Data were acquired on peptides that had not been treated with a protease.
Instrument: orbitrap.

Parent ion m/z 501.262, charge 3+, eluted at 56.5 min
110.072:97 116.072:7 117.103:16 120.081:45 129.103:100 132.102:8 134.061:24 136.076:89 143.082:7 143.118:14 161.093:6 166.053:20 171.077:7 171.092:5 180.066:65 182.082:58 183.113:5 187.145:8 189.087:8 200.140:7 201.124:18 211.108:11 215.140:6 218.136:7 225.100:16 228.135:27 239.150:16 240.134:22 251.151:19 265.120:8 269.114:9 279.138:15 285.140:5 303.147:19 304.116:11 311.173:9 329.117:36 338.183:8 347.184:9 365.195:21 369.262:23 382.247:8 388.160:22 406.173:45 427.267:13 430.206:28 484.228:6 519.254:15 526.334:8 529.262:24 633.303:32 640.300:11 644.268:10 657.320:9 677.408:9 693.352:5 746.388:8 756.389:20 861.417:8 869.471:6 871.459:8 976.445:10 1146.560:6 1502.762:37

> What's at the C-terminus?
Tyrosine (Y)

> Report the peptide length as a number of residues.
The peptide has 13 residues.

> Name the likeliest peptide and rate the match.
VQKAVDDLNLHSY
How sure: very high

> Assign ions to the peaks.
110.072 imm(H); 136.076 imm(Y); 182.082 y1; 200.140 a2; 211.108 b2-NH3; 228.135 b2; 269.114 y2; 338.183 internal LHS; 365.195 internal NLH; 388.160 y3-H2O; 406.173 y3; 427.267 b4; 519.254 y4; 526.334 b5; 633.303 y5; 693.352 y12-NH3++; 746.388 y6; 756.389 b7; 861.417 y7; 869.471 b8; 976.445 y8; 1146.560 y10

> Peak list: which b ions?
b2, b4, b5, b7 and b8.

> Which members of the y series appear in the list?
y1, y2, y3, y4, y5, y6, y7, y8 and y10.

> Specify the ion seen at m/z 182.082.
mz=182.082; ion=y1; description=the last residue (Y), charge 1+